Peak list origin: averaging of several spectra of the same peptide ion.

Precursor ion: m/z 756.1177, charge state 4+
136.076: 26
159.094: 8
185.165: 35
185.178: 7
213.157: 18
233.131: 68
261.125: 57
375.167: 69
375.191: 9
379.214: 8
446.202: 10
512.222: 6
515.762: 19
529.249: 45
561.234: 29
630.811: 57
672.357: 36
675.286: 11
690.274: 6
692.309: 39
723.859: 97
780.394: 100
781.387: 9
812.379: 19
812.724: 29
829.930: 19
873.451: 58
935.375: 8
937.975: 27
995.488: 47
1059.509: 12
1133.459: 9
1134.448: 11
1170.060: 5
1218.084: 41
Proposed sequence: LVPYNPGYQDESVLWTESRDVGHGFR
Estimated probability: 99%
Modified residues: none | Monoisotopic mass: 3020.4417 Da | Explained intensity: 93% | Bonds covered: 13 of 25
Fragment assignments: 379.214 -> y3 +GFR, 672.357 -> y6 +VGH, 515.762 -> y9^2 +SRD, 630.811 -> y11^2 +TE, 723.859 -> y12^2 +W, 780.394 -> y13^2 +L, 829.930 -> y14^2 +V, 873.451 -> y15^2 +S, 937.975 -> y16^2 +E, 995.488 -> y17^2 +D, 1059.509 -> y18^2 +Q, 1218.084 -> y21^2 +PGY, 812.379 -> y21^3, 213.157 -> b2 +LV, 185.165 -> a2, 233.131 -> int(PY-28), 261.125 -> int(PY), 375.167 -> int(PYN), 446.202 -> int(PGYQ), 529.249 -> int(PYNPG), 561.234 -> int(PGYQD), 690.274 -> int(PGYQDE), 692.309 -> int(PYNPGY), 136.076 -> imm Y, 159.094 -> imm W, 812.724 -> y21^3 iso1

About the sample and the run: In terms of species, the sample is from Zea mays. Spectra were acquired by CID fragmentation.